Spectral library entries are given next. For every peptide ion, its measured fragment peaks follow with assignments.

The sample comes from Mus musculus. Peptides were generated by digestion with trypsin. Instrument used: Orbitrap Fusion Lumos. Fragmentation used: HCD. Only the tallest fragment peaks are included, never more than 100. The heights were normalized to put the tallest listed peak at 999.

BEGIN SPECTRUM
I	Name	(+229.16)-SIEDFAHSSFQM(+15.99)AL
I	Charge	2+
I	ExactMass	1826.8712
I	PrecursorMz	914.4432
peak_mz | abundance | assignment
--- | --- | ---
120.081 | 63 | Imm-F
178.198 | 16 | 
178.204 | 81 | 
179.092 | 15 | 
191.085 | 25 | internal-M(+15.99)A-CO
195.076 | 27 | 
203.139 | 17 | y2
207.087 | 24 | internal-HS-H2O
209.103 | 17 | internal-AH
212.103 | 13 | 
219.080 | 29 | internal-M(+15.99)A
225.098 | 39 | internal-HS
230.170 | 80 | cleaved tag
235.107 | 10 | internal-SF
259.075 | 38 | 
276.101 | 14 | internal-QM(+15.99)
276.134 | 40 | internal-FQ
286.176 | 20 | y3-CH4SO
289.207 | 20 | a1
294.120 | 18 | internal-HSS-H2O
304.129 | 18 | 
312.130 | 13 | internal-HSS
317.202 | 66 | b1
330.112 | 24 | 
350.175 | 21 | y3
356.172 | 13 | internal-FAH
363.166 | 16 | internal-SFQ
369.140 | 14 | 
376.276 | 25 | 
396.224 | 13 | 
402.291 | 32 | a2
430.286 | 49 | b2
431.204 | 12 | 
441.188 | 10 | 
447.313 | 12 | 
460.223 | 24 | y4-H2O
476.226 | 12 | 
484.224 | 39 | 
501.267 | 75 | 
515.264 | 217 | b7++
530.236 | 11 | 
531.335 | 18 | a3
535.777 | 31 | 
543.774 | 15 | 
544.783 | 67 | 
549.775 | 198 | b8-H2O++
558.780 | 214 | b8++
559.329 | 79 | b3
576.355 | 13 | 
578.285 | 15 | 
579.293 | 55 | 
584.285 | 114 | 
587.257 | 25 | 
588.299 | 43 | 
593.291 | 323 | b9-H2O++
602.296 | 94 | b9++
602.372 | 22 | 
643.822 | 23 | 
652.828 | 62 | 
656.346 | 16 | b4-H2O
657.820 | 20 | 
661.833 | 92 | 
666.825 | 157 | b10-H2O++
670.295 | 15 | 
673.353 | 14 | 
674.356 | 649 | b4
675.338 | 19 | 
675.830 | 48 | b10++
684.343 | 70 | 
725.861 | 28 | 
730.854 | 34 | b11-H2O++
739.859 | 82 | b11++
759.382 | 17 | 
772.371 | 16 | 
781.378 | 54 | 
793.429 | 95 | a5
813.376 | 11 | b12++
820.431 | 14 | 
821.424 | 474 | b5
838.450 | 16 | 
864.466 | 113 | a6
872.425 | 15 | y8-CH4SO
874.452 | 21 | b6-H2O
875.514 | 13 | 
882.444 | 20 | p-CH4SO++
891.459 | 20 | 
892.461 | 999 | b6
1001.525 | 93 | a7
1029.520 | 129 | b7
1088.557 | 26 | a8
1098.541 | 27 | b8-H2O
1116.552 | 45 | b8
1167.561 | 22 | 
1175.589 | 17 | a9
1185.573 | 34 | b9-H2O
1203.585 | 25 | b9
1322.658 | 22 | a10
1350.649 | 11 | b10
END SPECTRUM
Posterior probability: 0.99

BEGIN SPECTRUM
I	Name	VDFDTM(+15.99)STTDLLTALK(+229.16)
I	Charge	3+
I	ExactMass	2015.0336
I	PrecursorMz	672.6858
peak_mz | abundance | assignment
--- | --- | ---
120.081 | 195 | Imm-F
145.097 | 126 | internal-TA-CO
157.133 | 23 | 
169.097 | 43 | 
173.092 | 57 | internal-TA
178.202 | 339 | 
187.107 | 57 | a2
187.144 | 30 | internal-LT-CO
189.087 | 20 | internal-ST
197.128 | 57 | internal-LT-H2O
201.123 | 40 | internal-DL-CO
214.053 | 28 | 
215.102 | 143 | b2
215.139 | 29 | internal-LT
217.082 | 62 | internal-DT
229.118 | 25 | internal-DL
230.170 | 190 | cleaved tag
231.080 | 23 | internal-TM(+15.99)-H2O
235.074 | 29 | internal-M(+15.99)S
235.107 | 70 | internal-DF-CO
249.090 | 75 | internal-TM(+15.99)
254.113 | 18 | 
263.103 | 57 | internal-DF
268.165 | 23 | 
282.108 | 20 | 
300.119 | 29 | internal-TTD-H2O
310.213 | 23 | 
318.112 | 30 | internal-TM(+15.99)S-H2O
318.128 | 23 | internal-TTD
336.122 | 27 | internal-TM(+15.99)S
346.106 | 18 | internal-DTM(+15.99)-H2O
362.138 | 22 | 
362.171 | 18 | b3
364.118 | 35 | internal-DTM(+15.99)
364.150 | 27 | internal-FDT
369.140 | 20 | 
376.276 | 999 | y1
378.129 | 27 | internal-DFD
378.762 | 20 | y5-H2O++
387.151 | 19 | 
401.149 | 22 | 
419.159 | 31 | 
461.166 | 25 | 
477.197 | 36 | b4
479.177 | 32 | internal-DFDT
488.355 | 20 | 
489.360 | 985 | y2
493.176 | 25 | 
511.186 | 17 | internal-FDTM(+15.99)
534.187 | 54 | 
547.212 | 22 | 
552.197 | 74 | 
560.236 | 34 | b5-H2O
560.397 | 527 | y3
578.245 | 48 | b5
608.202 | 40 | 
617.223 | 40 | 
617.417 | 31 | 
626.213 | 33 | 
635.234 | 37 | 
643.271 | 23 | 
643.433 | 38 | y4-H2O
653.245 | 44 | 
661.284 | 18 | b6-CH4SO
661.444 | 693 | y4
662.288 | 19 | 
700.111 | 18 | 
700.366 | 19 | 
700.864 | 23 | 
707.270 | 36 | b6-H2O
714.246 | 17 | 
725.281 | 70 | b6
756.518 | 86 | y5-H2O
774.528 | 81 | y5
791.773 | 20 | 
794.304 | 19 | b7-H2O
795.305 | 20 | 
812.310 | 21 | b7
869.602 | 35 | y6-H2O
870.606 | 40 | 
877.338 | 19 | 
878.345 | 20 | 
879.319 | 32 | 
895.352 | 27 | b8-H2O
896.351 | 29 | b8-H2O isotope
897.330 | 32 | 
914.362 | 19 | 
915.339 | 37 | 
985.629 | 26 | 
997.399 | 22 | 
998.512 | 21 | 
998.764 | 27 | 
1085.678 | 22 | y8-H2O
1086.678 | 38 | 
1093.412 | 27 | 
1094.416 | 40 | 
1111.425 | 56 | b10-H2O
1129.435 | 99 | b10
1130.436 | 112 | b10 isotope
1207.511 | 17 | 
END SPECTRUM
Posterior probability: 0.99

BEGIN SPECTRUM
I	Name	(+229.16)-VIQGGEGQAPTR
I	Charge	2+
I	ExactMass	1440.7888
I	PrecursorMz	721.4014
peak_mz | abundance | assignment
--- | --- | ---
132.497 | 32 | 
134.794 | 32 | 
135.618 | 33 | 
139.866 | 34 | 
144.161 | 38 | 
145.319 | 36 | 
150.392 | 36 | 
152.056 | 316 | 
159.076 | 69 | 
163.022 | 34 | 
169.742 | 45 | 
175.119 | 202 | y1
178.203 | 999 | 
188.160 | 53 | 
194.745 | 44 | 
212.096 | 41 | 
217.133 | 47 | 
228.798 | 41 | 
230.170 | 552 | cleaved tag
242.113 | 48 | 
255.145 | 52 | 
259.140 | 60 | y2-NH3
301.243 | 252 | a1
329.239 | 335 | b1
338.182 | 57 | 
356.193 | 197 | y3-NH3
376.276 | 114 | 
397.278 | 42 | 
401.610 | 41 | 
427.231 | 70 | y4-NH3
428.034 | 46 | 
436.210 | 44 | 
442.323 | 178 | b2
463.905 | 49 | 
570.380 | 111 | b3
574.221 | 56 | 
579.962 | 50 | 
598.325 | 56 | 
616.405 | 46 | 
619.451 | 45 | 
622.209 | 48 | 
627.401 | 92 | b4
628.336 | 64 | 
629.340 | 233 | y6
684.424 | 51 | b5
689.348 | 71 | 
699.389 | 64 | 
712.888 | 75 | p-NH3++
716.374 | 54 | 
718.381 | 68 | 
787.412 | 61 | 
788.415 | 95 | 
796.430 | 49 | 
813.468 | 104 | b6
870.486 | 58 | b7
872.421 | 207 | y9
888.461 | 53 | 
889.463 | 93 | 
911.320 | 53 | 
913.887 | 49 | 
942.064 | 46 | 
958.058 | 48 | 
970.550 | 98 | a8
983.454 | 101 | y10-NH3
998.550 | 156 | b8
1000.481 | 275 | y10
1038.536 | 60 | 
1069.584 | 158 | b9
1079.521 | 53 | 
1088.732 | 51 | 
1113.565 | 616 | y11
1132.581 | 80 | 
1133.584 | 163 | 
1134.587 | 434 | 
1135.681 | 54 | 
1136.590 | 231 | 
1212.634 | 140 | 
1267.644 | 64 | 
1283.670 | 338 | 
1286.681 | 249 | 
1287.678 | 300 | 
END SPECTRUM
Posterior probability: 0.99

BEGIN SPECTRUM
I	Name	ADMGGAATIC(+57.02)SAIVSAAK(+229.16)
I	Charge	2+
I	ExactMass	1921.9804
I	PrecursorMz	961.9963
peak_mz | abundance | assignment
--- | --- | ---
120.081 | 62 | 
136.076 | 82 | 
138.055 | 50 | 
155.081 | 47 | 
169.133 | 40 | 
175.119 | 63 | 
178.201 | 464 | 
178.208 | 42 | 
185.092 | 37 | 
186.087 | 54 | internal-GGA
187.144 | 46 | 
197.128 | 39 | 
212.102 | 36 | 
213.087 | 92 | 
224.103 | 84 | 
226.118 | 64 | internal-AAT-H2O
227.102 | 44 | 
230.170 | 394 | cleaved tag
233.128 | 52 | 
240.171 | 36 | 
244.092 | 65 | 
244.129 | 54 | internal-AAT
246.090 | 107 | internal-MGG
257.124 | 119 | internal-GGAA
268.166 | 36 | 
272.160 | 55 | internal-SAI
283.139 | 54 | 
289.133 | 82 | 
295.140 | 96 | 
301.096 | 86 | internal-C(+57.02)SA-H2O
301.114 | 78 | 
303.177 | 74 | 
312.166 | 46 | 
317.128 | 88 | internal-MGGA
319.107 | 150 | internal-C(+57.02)SA
326.146 | 56 | 
329.145 | 36 | 
340.162 | 93 | 
354.141 | 65 | 
354.214 | 36 | 
358.136 | 39 | 
358.174 | 43 | 
366.178 | 36 | 
372.153 | 53 | 
376.276 | 702 | y1
378.177 | 54 | 
383.138 | 67 | 
387.134 | 41 | 
388.165 | 64 | 
410.168 | 52 | 
414.144 | 59 | b5-H2O
414.180 | 43 | 
427.194 | 49 | 
432.154 | 105 | b5
432.191 | 103 | internal-IC(+57.02)SA
440.160 | 36 | 
447.313 | 467 | y2
453.246 | 44 | 
458.171 | 107 | 
475.197 | 51 | a6
480.223 | 38 | 
485.181 | 70 | b6-H2O
500.218 | 38 | 
503.192 | 170 | b6
515.192 | 60 | 
515.229 | 60 | 
518.350 | 419 | y3
556.219 | 52 | b7-H2O
571.253 | 49 | 
574.230 | 54 | b7
586.229 | 114 | 
604.380 | 39 | 
605.382 | 999 | y4
639.255 | 36 | 
657.266 | 128 | b8-H2O
675.277 | 60 | b8
677.377 | 50 | 
681.372 | 72 | 
704.451 | 728 | y5
770.350 | 67 | b9-H2O
780.440 | 98 | 
817.535 | 334 | y6
888.572 | 254 | y7
893.525 | 50 | 
945.523 | 52 | 
975.604 | 243 | y8
976.608 | 261 | y8 isotope
994.573 | 128 | 
1117.624 | 47 | y9-H2O
1135.635 | 453 | y9
1136.638 | 655 | 
1157.638 | 101 | 
1248.721 | 116 | y10
1249.723 | 259 | 
1254.691 | 96 | 
1349.770 | 106 | y11
1350.769 | 255 | 
1354.627 | 41 | 
1420.806 | 42 | y12
1421.809 | 148 | 
END SPECTRUM
Posterior probability: 0.99